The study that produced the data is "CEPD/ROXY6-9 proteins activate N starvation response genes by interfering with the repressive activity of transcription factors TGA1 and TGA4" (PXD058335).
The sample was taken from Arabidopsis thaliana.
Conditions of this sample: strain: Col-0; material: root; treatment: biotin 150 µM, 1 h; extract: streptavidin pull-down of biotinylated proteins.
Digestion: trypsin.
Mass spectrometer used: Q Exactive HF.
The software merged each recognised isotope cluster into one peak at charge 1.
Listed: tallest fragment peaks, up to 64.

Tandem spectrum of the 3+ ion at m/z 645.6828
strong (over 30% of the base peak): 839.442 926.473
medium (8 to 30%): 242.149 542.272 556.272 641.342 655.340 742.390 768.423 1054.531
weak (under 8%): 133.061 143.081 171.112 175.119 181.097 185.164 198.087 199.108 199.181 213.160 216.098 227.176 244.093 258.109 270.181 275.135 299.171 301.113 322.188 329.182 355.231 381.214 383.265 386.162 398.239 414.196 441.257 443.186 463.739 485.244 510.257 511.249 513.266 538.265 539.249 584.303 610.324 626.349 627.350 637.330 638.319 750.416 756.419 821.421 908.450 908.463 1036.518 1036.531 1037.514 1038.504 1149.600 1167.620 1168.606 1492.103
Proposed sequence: AADQGLVILQSPTVGYFR
Reliability: confident, 99%
Monoisotopic mass: 1934.0262 Da | Matched intensity: 91% | Cleavages seen: 16 of 17 | Measured neutral mass: 1934.027 Da
Fragment assignments:
839.442	y7
926.473	y8
542.272	y4
768.423	b8
1054.531	y9
655.340	b7
742.390	y6
641.342	y5
556.272	b6
242.149	int LQ
143.081	b2
270.181	int GLV
244.093	int DQ
1167.620	y10
1037.514	y9-17
1036.518	y9-18
171.112	int GL
258.109	b3
213.160	int LV
908.463	y8-18
485.244	y3
329.182	int LQS
299.171	int QGL
175.119	y1
216.098	int QS
1149.600	y10-18
584.303	y10(2+)
199.108	int PT
627.350	a7
821.421	y7-18
301.113	int DQG
185.164	int LV-28
199.181	int IL-28
383.265	int GLVI
414.196	int DQGL
463.739	y8(2+)
638.319	b7-17
539.249	b6-17
443.186	b5
181.097	int PT-18
538.265	b6-18
227.176	int IL
322.188	y2
198.087	int QS-18
750.416	b8-18
637.330	b7-18
398.239	int QGLV
386.162	b4
355.231	int ILQ